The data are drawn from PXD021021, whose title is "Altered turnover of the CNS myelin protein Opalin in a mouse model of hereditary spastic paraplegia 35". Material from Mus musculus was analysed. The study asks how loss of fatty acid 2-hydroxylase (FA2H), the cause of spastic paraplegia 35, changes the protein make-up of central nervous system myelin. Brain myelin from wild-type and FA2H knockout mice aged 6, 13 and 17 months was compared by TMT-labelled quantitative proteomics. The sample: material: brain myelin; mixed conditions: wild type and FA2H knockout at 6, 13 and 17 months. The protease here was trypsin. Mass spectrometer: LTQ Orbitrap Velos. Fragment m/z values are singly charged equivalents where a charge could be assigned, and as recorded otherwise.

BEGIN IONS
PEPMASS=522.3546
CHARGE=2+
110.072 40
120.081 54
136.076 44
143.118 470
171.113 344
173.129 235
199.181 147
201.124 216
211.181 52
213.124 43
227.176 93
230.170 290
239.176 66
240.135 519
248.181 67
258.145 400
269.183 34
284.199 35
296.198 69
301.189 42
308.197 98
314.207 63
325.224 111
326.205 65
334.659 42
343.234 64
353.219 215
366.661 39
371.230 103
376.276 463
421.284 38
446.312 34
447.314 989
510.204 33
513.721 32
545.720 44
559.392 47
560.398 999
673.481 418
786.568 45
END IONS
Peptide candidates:
1) GLSLLLAK[+229.1629]	0.99
Theoretical neutral mass: 1042.6953 Da
Mass error: -0.6 ppm
Explained intensity: 85%
Bonds covered: 6 of 7
Species: Mus musculus
Stretches of unproven order: G1-L2
Assignments: y1 376.276; y2 447.314; y3 560.398; y4 673.481; y5 786.568; b2 171.113; b3 258.145; b4 371.230; b3-H2O 240.135; b4-H2O 353.219; a2 143.118; a4 343.234; int(LS-CO) 173.129; int(LL-CO) 199.181; int(LS) 201.124; int(LL) 227.176; int(LSL-H2O) 296.198; int(LSL) 314.207; cleaved tag 230.170